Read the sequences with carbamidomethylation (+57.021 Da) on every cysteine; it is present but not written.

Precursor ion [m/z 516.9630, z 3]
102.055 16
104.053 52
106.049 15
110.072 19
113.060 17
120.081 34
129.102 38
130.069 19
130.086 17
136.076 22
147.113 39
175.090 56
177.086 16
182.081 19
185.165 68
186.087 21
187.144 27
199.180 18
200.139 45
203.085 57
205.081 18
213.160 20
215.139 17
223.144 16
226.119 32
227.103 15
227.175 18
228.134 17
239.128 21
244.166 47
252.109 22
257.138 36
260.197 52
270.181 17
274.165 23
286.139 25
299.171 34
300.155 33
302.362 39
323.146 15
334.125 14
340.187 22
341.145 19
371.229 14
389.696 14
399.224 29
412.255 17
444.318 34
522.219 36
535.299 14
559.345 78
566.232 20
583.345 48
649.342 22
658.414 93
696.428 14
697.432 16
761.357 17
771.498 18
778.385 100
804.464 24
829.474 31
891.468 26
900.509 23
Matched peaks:
mz,ion
102.055,immonium E
110.072,immonium H
129.102,y1-H2O
130.086,y1-NH3
147.113,y1
185.165,a2
187.144,y3++
213.160,b2
260.197,y2
286.139,int. VDA
300.155,int. DAI
323.146,int. NHA
389.696,b7++
399.224,int. LVDA
444.318,y4
535.299,b5
559.345,y5
649.342,b6
658.414,y6
761.357,b7-NH3
771.498,y7
778.385,b7
891.468,b8
Assignment: LVNHANELVDAIIK
How sure: firm
Also possible: -
Theoretical neutral mass: 1547.8671 Da; Mass error: +0.0 ppm; Intensity explained: 43%; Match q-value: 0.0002; Observed mass: 1547.867 Da; Specificity: one end was not made by the enzyme; Order taken from the database: L1-V2, N3-A5

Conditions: The sample was obtained from Legionella pneumophila. For digestion, trypsin was used. Fragmentation: HCD; instrument: Q Exactive.